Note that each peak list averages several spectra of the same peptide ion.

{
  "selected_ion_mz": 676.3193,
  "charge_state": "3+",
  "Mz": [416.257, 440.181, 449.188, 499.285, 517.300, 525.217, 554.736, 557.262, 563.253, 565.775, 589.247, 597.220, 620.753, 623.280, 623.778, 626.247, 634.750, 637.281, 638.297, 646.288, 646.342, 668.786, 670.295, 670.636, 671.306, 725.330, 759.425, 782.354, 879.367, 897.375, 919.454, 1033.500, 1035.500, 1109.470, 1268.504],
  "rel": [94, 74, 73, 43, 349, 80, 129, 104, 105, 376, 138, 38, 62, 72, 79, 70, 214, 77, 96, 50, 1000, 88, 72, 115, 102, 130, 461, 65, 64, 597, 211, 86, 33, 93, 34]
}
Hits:
1. C[Carbamidomethyl]INHLSGDPNC[Carbamidomethyl]LETLQR 99%
PTMs: carbamidomethylation on C1 and carbamidomethylation on C11; Calculated monoisotopic mass: 2025.9360 Da; Matched intensity: 86%; Backbone bonds with an ion: 11 of 16
Interpreted peaks: 416.26 = y3+, 440.18 = b8-H2O++, 449.19 = b8++, 499.29 = y4-H2O+, 517.30 = y4+, 525.22 = b4+, 554.74 = b10++, 557.26 = y9-NH3++, 565.78 = y9++, 623.28 = y10++, 623.78 = y10++ iso1, 626.25 = b11-NH3++, 634.75 = b11++, 638.30 = b5+, 646.34 = y5+, 670.30 = precursor-H2O+++, 670.64 = precursor-NH3+++, 725.33 = b6+, 759.43 = y6+, 782.35 = b7+, 879.37 = b8-H2O+, 897.38 = b8+, 919.45 = y7+, 1033.50 = y8+, 1268.50 = b11+

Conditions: Taxon: Zea mays. Ion dissociation was performed by CID.